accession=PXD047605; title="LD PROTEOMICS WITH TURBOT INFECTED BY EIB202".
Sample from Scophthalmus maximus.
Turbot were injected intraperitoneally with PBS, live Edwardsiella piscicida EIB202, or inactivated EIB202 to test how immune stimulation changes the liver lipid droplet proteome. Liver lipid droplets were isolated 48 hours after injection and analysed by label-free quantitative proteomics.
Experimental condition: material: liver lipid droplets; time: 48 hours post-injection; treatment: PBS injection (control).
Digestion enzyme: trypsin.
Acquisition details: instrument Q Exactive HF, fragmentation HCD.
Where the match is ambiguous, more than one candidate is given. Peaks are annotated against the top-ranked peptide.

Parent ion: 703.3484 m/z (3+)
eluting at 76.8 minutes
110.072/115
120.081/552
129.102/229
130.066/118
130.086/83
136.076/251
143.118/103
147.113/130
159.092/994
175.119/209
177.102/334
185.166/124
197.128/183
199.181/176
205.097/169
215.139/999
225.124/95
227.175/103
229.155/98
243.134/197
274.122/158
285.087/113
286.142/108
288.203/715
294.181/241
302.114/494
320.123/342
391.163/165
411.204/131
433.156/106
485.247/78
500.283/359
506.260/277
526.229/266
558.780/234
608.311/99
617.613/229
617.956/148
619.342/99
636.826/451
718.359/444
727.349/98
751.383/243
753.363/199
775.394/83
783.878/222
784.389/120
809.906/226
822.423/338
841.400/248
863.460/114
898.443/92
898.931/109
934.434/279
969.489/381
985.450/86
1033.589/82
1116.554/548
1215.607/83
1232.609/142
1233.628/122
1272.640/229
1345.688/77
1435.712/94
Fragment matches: 147.113 -> y1, 294.181 -> y2, 506.260 -> y4, 619.342 -> y5, 1232.609 -> y11, 1345.688 -> y12, 753.363 -> y13^2, 809.906 -> y14^2, 205.097 -> b2, 320.123 -> b3, 391.163 -> b4, 129.102 -> y1-H2O, 130.086 -> y1-NH3, 302.114 -> b3-H2O, 898.931 -> b17-H2O^2, 177.102 -> a2, 286.142 -> internal DAV, 110.072 -> immonium H, 120.081 -> immonium F
Ranked matches:
1. GFDAVIC[Carbamidomethyl]LGNSFAHLPDFK 99%
PTMs: carbamidomethylation on C7
Calculated monoisotopic mass: 2107.0197 Da
Error: +1.7 ppm
Bond coverage: 11 of 18
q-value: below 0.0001
Observed mass: 2107.023 Da
Probable co-eluting peptide: EIWDMYGVFFANHPDLR (3+, m/z 704.00): 175.119 -> y1, 243.134 -> b2, 288.203 -> y2, 500.283 -> y4, 751.383 -> y6, 822.423 -> y7, 969.489 -> y8, 1116.554 -> y9, 1272.640 -> y11, 1435.712 -> y12